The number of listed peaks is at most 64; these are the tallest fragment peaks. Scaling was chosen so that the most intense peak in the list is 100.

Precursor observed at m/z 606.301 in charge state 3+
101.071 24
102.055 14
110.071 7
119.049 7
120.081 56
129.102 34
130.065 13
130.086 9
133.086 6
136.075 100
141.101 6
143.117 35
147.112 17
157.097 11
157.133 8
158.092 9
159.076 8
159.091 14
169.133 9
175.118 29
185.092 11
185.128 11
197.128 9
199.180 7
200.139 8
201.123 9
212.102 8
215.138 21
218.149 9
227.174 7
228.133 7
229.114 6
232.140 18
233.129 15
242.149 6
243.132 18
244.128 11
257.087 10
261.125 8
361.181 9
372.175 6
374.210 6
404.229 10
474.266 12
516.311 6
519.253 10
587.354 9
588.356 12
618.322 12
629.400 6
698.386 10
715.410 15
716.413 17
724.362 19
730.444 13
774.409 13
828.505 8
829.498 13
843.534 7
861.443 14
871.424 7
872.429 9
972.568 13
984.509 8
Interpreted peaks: y1+ +K 147.11, y2+ +A 218.15, y3+ +W 404.23, y4+ +D 519.25, y5+ +V 618.32, y7+ +GV 774.41, y8+ +S 861.44, b2+ +M[Oxidation]I 261.13, b3+ +I 374.21, y1-H2O+ 129.10, y1-NH3+ 130.09, y2-H2O+ 200.14, y2-NH3+ 201.12, b2-CH4SO+ 197.13, a2+ 233.13, internal IGG 228.13, internal SGV 244.13, imm(F) 120.08, imm(Y) 136.08, imm(W) 159.09
Best match: M[Oxidation]IIGGFSAYSGVVDWAK
Confidence: very strong, 99%
Mods: oxidation on M1
Formula: C84H125N19O24S
Calculated monoisotopic mass: 1815.8866 Da
Bonds covered: 9 of 16
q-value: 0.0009

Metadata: For digestion, trypsin was used. These are HCD spectra acquired on Q Exactive HF.